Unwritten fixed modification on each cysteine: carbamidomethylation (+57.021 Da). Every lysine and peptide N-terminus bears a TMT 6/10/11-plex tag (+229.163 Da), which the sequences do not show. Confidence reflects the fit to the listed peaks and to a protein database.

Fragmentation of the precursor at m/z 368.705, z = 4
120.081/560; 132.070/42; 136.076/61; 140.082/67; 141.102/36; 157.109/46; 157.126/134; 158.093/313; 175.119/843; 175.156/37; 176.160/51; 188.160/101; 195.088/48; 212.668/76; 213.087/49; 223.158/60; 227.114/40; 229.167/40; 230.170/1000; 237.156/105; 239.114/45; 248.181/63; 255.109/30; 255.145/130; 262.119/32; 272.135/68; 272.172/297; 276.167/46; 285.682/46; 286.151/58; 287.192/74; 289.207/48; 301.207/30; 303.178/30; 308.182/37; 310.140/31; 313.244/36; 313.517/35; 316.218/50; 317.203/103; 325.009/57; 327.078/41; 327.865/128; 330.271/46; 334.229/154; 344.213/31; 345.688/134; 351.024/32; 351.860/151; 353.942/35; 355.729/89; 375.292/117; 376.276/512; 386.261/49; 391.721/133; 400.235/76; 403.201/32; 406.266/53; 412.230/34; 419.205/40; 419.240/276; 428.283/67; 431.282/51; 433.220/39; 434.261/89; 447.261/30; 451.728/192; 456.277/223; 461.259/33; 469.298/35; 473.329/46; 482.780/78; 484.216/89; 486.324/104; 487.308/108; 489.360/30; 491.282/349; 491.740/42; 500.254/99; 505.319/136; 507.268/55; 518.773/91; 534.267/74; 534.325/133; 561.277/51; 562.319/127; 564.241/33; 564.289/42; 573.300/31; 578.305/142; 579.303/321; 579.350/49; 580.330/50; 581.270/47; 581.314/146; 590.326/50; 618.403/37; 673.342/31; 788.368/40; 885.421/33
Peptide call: SRPPDRDFPR
Estimated probability: 99%
Chemical formula: C61[13C]4H103N20[15N]O18; Monoisotopic mass: 1470.7894 Da; Explained intensity: 51%; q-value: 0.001; Protein match: Serine hydrolase BPHL (Bphl, Q8R164); Organism: Mus musculus; Neutral mass: 1470.791 Da; Peptide ends: one end was not made by the enzyme
Identified fragments:
Imm-F: 120.081
y1-H2O: 157.109
y1-NH3: 158.093
y1: 175.119
intact tag: 230.170
b2++: 237.156
y2-NH3: 255.145
y2: 272.172
b3++: 285.682
a1: 289.207
int. PPD: 310.140
b6+++: 313.517
b1: 317.203
y5++: 345.688
b7+++: 351.860
b5++: 391.721
y6++: 403.201
int. RDF: 419.205
y3: 419.240
y7++: 451.728
b2-NH3: 456.277
b6-NH3++: 461.259
int. PDRD: 484.216
y8-NH3++: 491.740
y8++: 500.254
b7-NH3++: 518.773
y4: 534.267
y9++: 578.305
int. PPDRD: 581.270
y5-NH3: 673.342
y6-NH3: 788.368
y7-NH3: 885.421

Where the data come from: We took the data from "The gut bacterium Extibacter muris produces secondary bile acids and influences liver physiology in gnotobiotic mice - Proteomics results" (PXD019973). This one is from Mus musculus. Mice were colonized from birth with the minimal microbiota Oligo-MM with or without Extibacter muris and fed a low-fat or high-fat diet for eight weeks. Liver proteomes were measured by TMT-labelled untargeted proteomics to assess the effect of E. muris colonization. Proteins were cut into peptides with trypsin. The data come from Q Exactive HF.